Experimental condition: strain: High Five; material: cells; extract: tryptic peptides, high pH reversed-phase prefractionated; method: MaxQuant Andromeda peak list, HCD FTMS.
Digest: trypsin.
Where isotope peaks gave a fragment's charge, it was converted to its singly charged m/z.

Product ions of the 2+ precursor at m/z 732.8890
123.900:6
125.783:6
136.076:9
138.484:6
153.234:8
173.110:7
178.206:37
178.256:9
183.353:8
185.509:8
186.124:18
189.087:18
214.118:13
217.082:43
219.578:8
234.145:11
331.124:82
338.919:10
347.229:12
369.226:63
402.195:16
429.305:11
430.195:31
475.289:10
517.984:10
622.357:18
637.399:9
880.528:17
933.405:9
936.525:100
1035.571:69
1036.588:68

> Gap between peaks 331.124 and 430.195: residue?
Subtraction gives 99.071, which matches the residue mass of valine (V) (99.068).

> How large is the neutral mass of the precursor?
A neutral mass of 1463.763 Da follows from (m/z − 1.00728) × 2.

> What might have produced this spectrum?
SENVVNTVFQLSK (confident, 99%)

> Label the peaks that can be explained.
y2 = 234.145, y3 = 347.229, y4 = 475.289, y5 = 622.357, y8 = 936.525, b2 = 217.082, b3 = 331.124, b4 = 430.195, a2 = 189.087, internal-NV-CO = 186.124, internal-NV = 214.118

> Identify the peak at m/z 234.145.
The ion at m/z 234.145 is y2, corresponding to the last 2 residues (SK), charge 1+.